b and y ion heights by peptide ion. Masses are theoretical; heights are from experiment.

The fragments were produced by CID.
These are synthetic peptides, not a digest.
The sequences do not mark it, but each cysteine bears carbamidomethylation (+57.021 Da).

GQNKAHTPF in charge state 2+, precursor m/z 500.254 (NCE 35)
166.086 3 y1
186.087 7 b2
263.139 100 y2
300.130 2 b3
364.187 20 y3
369.188 7 b7++
407.714 9 y7++
417.714 11 b8++
428.225 4 b4
471.743 3 y8++
572.283 4 y5
636.321 21 b6
700.378 3 y6
737.369 82 b7
814.421 11 y7

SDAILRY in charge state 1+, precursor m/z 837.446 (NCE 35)
274.103 2 b3
387.187 3 b4
500.271 1 b5
635.388 100 y5
656.373 13 b6

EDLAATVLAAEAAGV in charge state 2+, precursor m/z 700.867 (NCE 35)
245.077 3 b2
246.145 4 y3
317.182 11 y4
358.161 7 b3
429.198 13 b4
446.225 42 y5
500.235 31 b5
517.262 69 y6
588.299 100 y7
601.283 25 b6
800.451 35 y9
813.435 79 b8
884.472 54 b9
901.499 46 y10
955.509 58 b10
972.536 18 y11
1043.573 10 y12
1084.552 28 b11
1155.589 13 b12
1156.657 6 y13
1226.626 23 b13
1283.648 4 b14

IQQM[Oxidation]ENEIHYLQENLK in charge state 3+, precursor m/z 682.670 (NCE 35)
242.150 9 b2
370.208 2 b3
374.240 2 y3
503.282 1 y4
517.244 2 b4
522.777 9 y8++
570.261 4 b9++
579.319 12 y9++
631.341 4 y5
643.841 4 y10++
651.793 2 b10++
700.862 7 y11++
744.425 5 y6
760.329 1 b6
765.383 9 y12++
772.364 1 b12++
838.901 28 y13++
889.372 3 b7
902.930 100 y14++
907.488 8 y7
950.449 2 b15++
966.960 4 y15++
1044.547 4 y8

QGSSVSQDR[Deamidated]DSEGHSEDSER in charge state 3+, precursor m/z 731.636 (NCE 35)
391.194 10 y3
430.181 2 y7++
458.691 6 y8++
459.220 4 b5
506.221 2 y4
523.213 2 y9++
566.729 22 y10++
624.242 18 y11++
635.263 3 y5
667.776 1 b13++
674.310 1 b7
702.785 18 y12++
722.295 16 y6
760.298 13 y13++
789.337 1 b8
824.328 14 y14++
859.354 36 y7
867.844 100 y15++
901.857 5 b17++
916.375 4 y8
917.378 15 y16++
960.894 13 y17++
1004.410 13 y18++
1009.894 1 b19++
1032.921 5 y19++
1045.418 1 y9
1061.449 1 b10
1132.450 2 y10
1247.477 2 y11

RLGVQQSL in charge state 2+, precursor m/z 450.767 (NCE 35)
132.102 7 y1
219.134 40 y2
270.192 7 b2
327.214 7 b3
341.703 10 b6++
347.193 17 y3
385.219 100 b7++
426.282 30 b4
475.251 13 y4
554.341 33 b5
631.341 3 y6
682.399 63 b6
769.432 27 b7

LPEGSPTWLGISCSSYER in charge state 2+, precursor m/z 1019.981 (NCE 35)
340.187 2 b3
397.208 2 b4
467.225 3 y3
484.240 8 b5
554.257 4 y4
641.289 7 y5
682.341 3 b7
778.364 10 y13++
801.320 12 y6
821.880 3 y14++
850.391 14 y15++
868.420 12 b8
888.352 70 y7
914.912 1 y16++
963.439 67 y17++
981.504 22 b9
1001.436 9 y8
1038.526 5 b10
1058.457 100 y9
1151.609 16 b11
1171.541 51 y10
1238.642 2 b12
1357.620 20 y11
1398.672 1 b13
1458.668 6 y12
1485.704 1 b14
1555.721 54 y13
1642.753 4 y14
1699.774 7 y15
1828.817 4 y16
1864.842 2 b17

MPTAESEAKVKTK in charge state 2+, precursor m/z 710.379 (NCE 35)
229.101 3 b2
248.160 12 y2
330.148 10 b3
376.255 14 y3
401.185 6 b4
475.324 17 y4
510.290 3 y9++
530.228 18 b5
545.809 8 y10++
586.803 10 b11++
596.333 39 y11++
603.419 11 y5
617.260 4 b6
637.326 47 b12++
644.859 100 y12++
674.456 25 y6
746.303 10 b7
803.499 12 y7
817.340 10 b8
890.531 56 y8
945.435 21 b9
1019.573 33 y9
1044.503 44 b10
1090.610 26 y10
1172.598 31 b11
1191.658 25 y11
1273.646 7 b12
1288.711 11 y12

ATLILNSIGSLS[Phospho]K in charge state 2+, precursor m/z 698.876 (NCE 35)
286.176 17 b3
314.111 4 y2
342.670 4 y6++
386.186 5 y7++
399.260 42 b4
427.195 9 y3
443.208 24 y8++
512.344 50 b5
514.227 65 y4
556.292 24 y10++
571.249 67 y5
612.834 61 y11++
626.387 36 b6
663.357 20 y12++
684.333 58 y6
713.419 16 b7
771.365 41 y7
826.503 16 b8
883.525 21 b9
885.408 86 y8
970.557 18 b10
998.492 100 y9
1083.641 14 b11
1111.576 26 y10
1224.660 5 y11
1250.639 14 b12

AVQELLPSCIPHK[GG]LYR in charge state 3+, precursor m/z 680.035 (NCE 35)
299.171 4 b3
338.182 1 y2
428.214 7 b4
451.266 2 y3
464.262 2 y6++
520.804 2 y7++
541.298 20 b5
600.819 4 y8++
644.335 9 y9++
654.382 39 b6
692.861 100 y10++
693.404 70 y4
749.403 94 y11++
751.435 3 b7
805.945 20 y12++
830.463 1 y5
838.467 1 b8
870.467 22 y13++
927.516 11 y6
934.496 15 y14++
1040.600 1 y7

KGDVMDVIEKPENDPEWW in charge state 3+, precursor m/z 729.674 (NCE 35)
391.176 3 y2
558.292 2 b10++
617.272 2 y4
671.340 1 b12++
745.355 1 b7
785.875 9 b14++
858.439 2 b8
898.922 36 b16++
987.482 4 b9
991.962 100 b17++
1072.437 3 y8

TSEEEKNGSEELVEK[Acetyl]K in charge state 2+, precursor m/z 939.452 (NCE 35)
317.218 22 y2
318.130 4 b3
446.261 21 y3
447.172 7 b4
481.707 2 b9++
530.780 2 y9++
545.329 21 y4
546.228 4 b10++
576.215 11 b5
651.849 11 y11++
658.413 24 y5
667.291 3 b12++
704.310 10 b6
716.826 14 b13++
780.891 11 y13++
781.347 7 b14++
787.456 21 y6
818.353 22 b7
845.413 16 y14++
866.400 7 b15++
875.374 24 b8
888.929 7 y15++
916.499 15 y7
962.406 4 b9
1003.531 17 y8
1060.552 56 y9
1091.449 9 b10
1174.595 100 y10
1220.491 12 b11
1302.690 35 y11
1333.575 17 b12
1431.733 17 y12
1432.644 38 b13
1560.775 4 y13
1561.686 39 b14
1689.818 1 y14
1731.792 8 b15

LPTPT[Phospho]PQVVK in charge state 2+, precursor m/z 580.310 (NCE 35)
211.144 8 b2
246.181 8 y2
312.192 19 b3
345.250 7 y3
376.191 3 y6++
409.245 2 b4
424.717 21 y7++
473.308 2 y4
475.241 34 y8++
523.768 47 y9++
570.361 100 y5
590.259 6 b5
687.311 1 b6
751.375 10 y6
815.370 5 b7
848.428 54 y7
914.438 8 b8
949.475 18 y8
1013.507 12 b9
1046.528 2 y9